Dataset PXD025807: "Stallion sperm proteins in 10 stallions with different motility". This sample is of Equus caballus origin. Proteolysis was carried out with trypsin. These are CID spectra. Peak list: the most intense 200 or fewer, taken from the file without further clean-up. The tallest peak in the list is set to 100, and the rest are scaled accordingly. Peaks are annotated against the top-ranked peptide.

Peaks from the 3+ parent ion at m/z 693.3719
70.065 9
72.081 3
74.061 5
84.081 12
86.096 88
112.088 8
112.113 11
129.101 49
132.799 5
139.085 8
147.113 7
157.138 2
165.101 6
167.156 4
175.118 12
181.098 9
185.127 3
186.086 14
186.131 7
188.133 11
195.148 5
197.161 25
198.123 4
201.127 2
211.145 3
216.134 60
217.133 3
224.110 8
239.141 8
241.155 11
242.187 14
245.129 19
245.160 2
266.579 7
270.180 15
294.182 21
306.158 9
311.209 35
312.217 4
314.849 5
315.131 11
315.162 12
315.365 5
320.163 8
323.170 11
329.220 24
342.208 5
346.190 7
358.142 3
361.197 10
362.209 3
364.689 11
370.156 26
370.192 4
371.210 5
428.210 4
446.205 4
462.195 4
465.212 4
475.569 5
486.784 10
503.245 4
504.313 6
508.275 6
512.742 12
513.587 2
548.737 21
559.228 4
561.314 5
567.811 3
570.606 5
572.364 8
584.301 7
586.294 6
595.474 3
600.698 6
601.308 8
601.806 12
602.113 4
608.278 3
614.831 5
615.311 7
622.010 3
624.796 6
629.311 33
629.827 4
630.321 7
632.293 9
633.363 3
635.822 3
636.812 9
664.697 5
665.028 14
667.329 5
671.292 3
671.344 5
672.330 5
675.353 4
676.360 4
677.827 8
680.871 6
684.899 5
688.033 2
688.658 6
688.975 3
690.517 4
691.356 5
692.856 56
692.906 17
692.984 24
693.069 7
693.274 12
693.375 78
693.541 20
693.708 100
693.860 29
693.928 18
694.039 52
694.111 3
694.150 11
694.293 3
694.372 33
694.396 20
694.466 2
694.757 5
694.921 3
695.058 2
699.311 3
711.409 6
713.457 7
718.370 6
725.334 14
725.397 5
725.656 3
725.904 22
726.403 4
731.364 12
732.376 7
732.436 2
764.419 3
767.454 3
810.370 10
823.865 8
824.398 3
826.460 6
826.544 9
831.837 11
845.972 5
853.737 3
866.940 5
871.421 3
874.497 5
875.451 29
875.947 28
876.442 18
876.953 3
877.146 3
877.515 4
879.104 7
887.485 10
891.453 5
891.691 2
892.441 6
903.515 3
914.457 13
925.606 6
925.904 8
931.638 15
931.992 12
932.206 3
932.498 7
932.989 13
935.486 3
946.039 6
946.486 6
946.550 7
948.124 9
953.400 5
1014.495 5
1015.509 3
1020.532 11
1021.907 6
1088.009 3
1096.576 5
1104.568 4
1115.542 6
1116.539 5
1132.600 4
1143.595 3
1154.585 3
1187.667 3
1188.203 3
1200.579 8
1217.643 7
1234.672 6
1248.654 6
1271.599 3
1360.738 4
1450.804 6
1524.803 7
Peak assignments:
y1 175.118
y2 306.158
y5 629.311
y5^2 315.162
y6^2 364.689
y7 891.453
y9 1132.600
y11 1360.738
y11^2 680.871
y14^2 875.451
y15^2 931.992
b2 216.134
b3 329.220
b6 718.370
b8 946.486
b10 1187.667
b12^2 725.397
y10-18^2 615.311
y14-17^2 866.940
b2-18 198.123
b3-18 311.209
precursor^3 693.375
internal VPP 294.182
internal PEM 358.142
internal PEYLDI 731.364
imm. P 70.065
imm. V 72.081
imm. K-17 84.081
imm. L/I 86.096
imm. R-17 112.088
precursor^3 M+1 693.708
precursor^3 M+2 694.039
y14^2 M+1 875.947
y14^2 M+2 876.442
y15^2 M+1 932.498
Proposed peptides:
* SKLPEYLDIKYVPPEMR (prob. 99%)
PTMs: none; Formula: C96H152N22O27S; Error: +1.0 ppm; Explained intensity: 36%; Bond coverage: 9 of 16; Protein: Sperm equatorial segment protein 1 (SPESP1, A0A9L0RL64); Neutral mass: 2077.094 Da; Stretches of unproven order: S1-K2, P4-Y6, L7-D8, I9-K10, P13-E15